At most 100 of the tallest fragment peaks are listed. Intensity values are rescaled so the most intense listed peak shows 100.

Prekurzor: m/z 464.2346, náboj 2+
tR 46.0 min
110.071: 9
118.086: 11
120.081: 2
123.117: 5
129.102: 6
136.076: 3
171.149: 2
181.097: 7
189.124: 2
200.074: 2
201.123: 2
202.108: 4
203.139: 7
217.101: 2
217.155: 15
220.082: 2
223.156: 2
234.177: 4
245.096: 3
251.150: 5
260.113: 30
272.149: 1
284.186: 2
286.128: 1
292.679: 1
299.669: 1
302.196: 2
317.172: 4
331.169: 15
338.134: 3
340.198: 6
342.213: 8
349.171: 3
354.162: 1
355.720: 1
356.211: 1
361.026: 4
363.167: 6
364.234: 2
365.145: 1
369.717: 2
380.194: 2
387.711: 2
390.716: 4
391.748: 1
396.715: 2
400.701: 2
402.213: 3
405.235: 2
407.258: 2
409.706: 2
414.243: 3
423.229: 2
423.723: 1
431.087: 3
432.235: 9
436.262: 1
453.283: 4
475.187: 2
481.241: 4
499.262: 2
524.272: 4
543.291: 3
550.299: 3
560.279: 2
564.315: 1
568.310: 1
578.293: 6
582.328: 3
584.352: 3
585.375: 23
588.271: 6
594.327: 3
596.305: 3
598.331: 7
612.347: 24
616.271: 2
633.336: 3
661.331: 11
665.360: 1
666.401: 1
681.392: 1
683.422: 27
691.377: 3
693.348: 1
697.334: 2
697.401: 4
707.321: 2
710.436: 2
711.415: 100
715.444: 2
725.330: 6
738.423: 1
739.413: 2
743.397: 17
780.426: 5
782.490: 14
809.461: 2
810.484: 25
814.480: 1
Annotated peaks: imm H (110.07) | b2-CH4SO (181.10) | y2 (203.14) | a2 (217.10) | b2 (245.10) | y3 (340.20) | b6-H2O²⁺ (354.16) | b6²⁺ (363.17) | y7²⁺ (390.72) | precursor-CH4SO²⁺ (432.24) | y4 (453.28) | b4 (475.19) | b5-CH4SO (524.27) | a5 (560.28) | y5-H2O (564.32) | y5 (582.33) | b5 (588.27) | b6-CH4SO (661.33) | y6-H2O (665.36) | a6 (697.33) | b6-H2O (707.32) | b6 (725.33) | y7 (780.43)
Ranking:
1. M(ox)PTELHIA, probable, 90%
Modified residues: oxidation on M1 | Chemical formula: C40H66N10O13S | Calculated monoisotopic mass: 926.4532 Da | Precursor mass error: +1.6 ppm | Intensity explained: 18% | Backbone bonds with an ion: 6 of 7 | Protein match: Aldehyde oxidase (AOX1, Q06278) | Location: 1244-1251 | Protein's organism: Homo sapiens | Precursor neutral mass: 926.455 Da | Order not fixed by the main ion series: I7-A8

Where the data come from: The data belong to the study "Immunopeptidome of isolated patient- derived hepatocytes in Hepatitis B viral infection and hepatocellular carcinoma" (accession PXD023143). organism=Homo sapiens. Experimental condition: extract: HLA-I bound peptides (immunoprecipitation). The experiment did not involve protease digestion of the sample. Fragment spectra were generated by HCD and measured on Orbitrap Fusion Lumos.